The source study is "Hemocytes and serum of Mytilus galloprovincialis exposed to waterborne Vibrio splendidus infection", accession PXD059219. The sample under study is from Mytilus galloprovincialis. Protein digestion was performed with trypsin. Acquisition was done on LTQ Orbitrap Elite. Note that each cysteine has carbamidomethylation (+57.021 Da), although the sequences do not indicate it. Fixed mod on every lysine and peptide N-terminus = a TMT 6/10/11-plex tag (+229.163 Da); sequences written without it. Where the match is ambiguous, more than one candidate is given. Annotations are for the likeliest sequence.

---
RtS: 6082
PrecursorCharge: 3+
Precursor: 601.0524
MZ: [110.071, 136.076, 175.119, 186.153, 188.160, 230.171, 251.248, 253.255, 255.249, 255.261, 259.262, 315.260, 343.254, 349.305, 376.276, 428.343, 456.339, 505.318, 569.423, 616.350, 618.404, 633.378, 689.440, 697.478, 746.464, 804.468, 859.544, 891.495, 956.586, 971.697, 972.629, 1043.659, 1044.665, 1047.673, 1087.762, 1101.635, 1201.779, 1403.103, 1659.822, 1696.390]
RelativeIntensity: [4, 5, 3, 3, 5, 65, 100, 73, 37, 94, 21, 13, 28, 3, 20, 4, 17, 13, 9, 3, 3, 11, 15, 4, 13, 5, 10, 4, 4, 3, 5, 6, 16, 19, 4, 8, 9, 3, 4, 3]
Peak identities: [(376.28, "y1"), (505.32, "y2"), (618.40, "y3"), (689.44, "y4"), (804.47, "y5"), (891.50, "y6"), (1101.64, "y8"), (343.25, "b1"), (315.26, "a1"), (230.17, "tag ion")]
Best hit: LKPISDAIEK
Match confidence: near certain
Precursor error: +1.4 ppm; Cleavages seen: 8 of 9; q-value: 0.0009; Protein match: Uncharacterized protein (MGAL_10B032349, A0A8B6FAJ5); Location: 151-160; Organism: Mytilus galloprovincialis